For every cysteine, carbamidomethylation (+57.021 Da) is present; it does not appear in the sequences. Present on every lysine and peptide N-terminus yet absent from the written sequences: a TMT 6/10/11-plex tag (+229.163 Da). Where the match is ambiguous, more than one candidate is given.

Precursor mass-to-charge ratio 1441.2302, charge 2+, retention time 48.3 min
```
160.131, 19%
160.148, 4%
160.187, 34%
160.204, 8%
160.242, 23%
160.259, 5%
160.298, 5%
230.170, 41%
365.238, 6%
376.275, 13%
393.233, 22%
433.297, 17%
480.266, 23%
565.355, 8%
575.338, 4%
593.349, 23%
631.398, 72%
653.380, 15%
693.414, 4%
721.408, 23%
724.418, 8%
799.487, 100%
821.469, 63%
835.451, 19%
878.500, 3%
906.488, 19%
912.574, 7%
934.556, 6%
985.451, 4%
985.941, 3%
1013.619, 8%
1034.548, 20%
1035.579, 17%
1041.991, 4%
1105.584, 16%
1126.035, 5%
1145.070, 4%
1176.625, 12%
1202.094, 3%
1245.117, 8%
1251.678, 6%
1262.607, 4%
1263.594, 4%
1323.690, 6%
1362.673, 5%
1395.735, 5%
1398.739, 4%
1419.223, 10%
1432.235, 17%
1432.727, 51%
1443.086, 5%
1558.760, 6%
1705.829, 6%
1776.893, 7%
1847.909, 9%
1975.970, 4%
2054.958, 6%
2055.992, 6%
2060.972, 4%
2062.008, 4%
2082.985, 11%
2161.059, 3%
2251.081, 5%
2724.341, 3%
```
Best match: YSIQNAQAAFCFSETIPAPTGK and a sodium ion in place of a proton (+21.982 Da), position not fixed by the fragments [90%]
Protein match: Somatotropin (Gh1, P01244)
Assigned peaks:
intact tag	230.170
a1	365.238
y1	376.275
b1	393.233
y2	433.297
b2	480.266
a3	565.355
b3-H2O	575.338
b3	593.349
y4	631.398
a4	693.414
b4	721.408
y6	799.487
b5	835.451
b6	906.488
y7	912.574
y8	1013.619
b7	1034.548
b8	1105.584
y19 2+	1145.070
b9	1176.625
y21 2+	1245.117
y10	1251.678
b10	1323.690
y11	1398.739
p-H2O 2+	1432.235
p-NH3 2+	1432.727
y12	1558.760
y13	1705.829
y14	1776.893
y15	1847.909
y16	1975.970
b16	2082.985
y18	2161.059
b18	2251.081

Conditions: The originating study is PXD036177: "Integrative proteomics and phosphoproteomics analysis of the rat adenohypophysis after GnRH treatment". Species of origin: Rattus norvegicus. The proteins underwent trypsin digestion. Setup: Q Exactive HF, HCD.